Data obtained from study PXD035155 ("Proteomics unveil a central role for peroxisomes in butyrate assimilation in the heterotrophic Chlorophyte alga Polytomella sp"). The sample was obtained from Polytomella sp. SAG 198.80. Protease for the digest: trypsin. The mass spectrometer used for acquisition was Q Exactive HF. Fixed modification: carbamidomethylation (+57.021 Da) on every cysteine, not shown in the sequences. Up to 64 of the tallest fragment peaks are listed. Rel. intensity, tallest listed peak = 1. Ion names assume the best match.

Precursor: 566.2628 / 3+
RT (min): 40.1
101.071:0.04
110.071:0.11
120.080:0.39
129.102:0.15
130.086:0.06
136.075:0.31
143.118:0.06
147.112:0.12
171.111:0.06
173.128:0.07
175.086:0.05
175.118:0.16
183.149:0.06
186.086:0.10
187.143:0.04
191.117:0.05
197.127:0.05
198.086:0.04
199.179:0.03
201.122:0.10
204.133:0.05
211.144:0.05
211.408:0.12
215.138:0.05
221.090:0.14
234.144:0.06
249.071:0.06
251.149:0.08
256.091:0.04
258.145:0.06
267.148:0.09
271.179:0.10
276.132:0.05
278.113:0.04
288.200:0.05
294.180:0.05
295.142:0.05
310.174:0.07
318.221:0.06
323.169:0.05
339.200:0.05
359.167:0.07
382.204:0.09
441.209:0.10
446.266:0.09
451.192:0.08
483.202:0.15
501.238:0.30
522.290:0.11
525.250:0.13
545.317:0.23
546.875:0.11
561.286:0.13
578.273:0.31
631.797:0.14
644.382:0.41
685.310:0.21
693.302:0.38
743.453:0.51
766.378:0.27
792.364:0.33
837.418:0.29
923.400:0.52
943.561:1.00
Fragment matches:
y1 +K: 147.112
y2 +Y: 310.174
y3 +M: 441.209
y4 +H: 578.273
y5 +D: 693.302
y6 +V: 792.364
y7 +M: 923.400
b2 +LG: 171.111
y1-H2O: 129.102
y1-NH3: 130.086
b13-H2O++: 685.310
a2: 143.118
a3: 271.179
GAF internal: 276.132
MVDH internal: 483.202
Q immonium: 101.071
H immonium: 110.071
F immonium: 120.080
Y immonium: 136.075
Best candidate: LGQGAFAEMVDHMYK (confidence 0.99)
Precursor error: -4.9 ppm
Explained intensity: 37%
Cleavages seen: 8 of 14
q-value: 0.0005
Order not shown by the fragments: L1-G2, Q3-E8
Further peaks fit a co-eluting peptide: GQSLVVWAIR/2 at m/z 564.83, with y1 175.118, b2 186.086, y2 288.200, y4 545.317, y5 644.382, y6 743.453, y8 943.561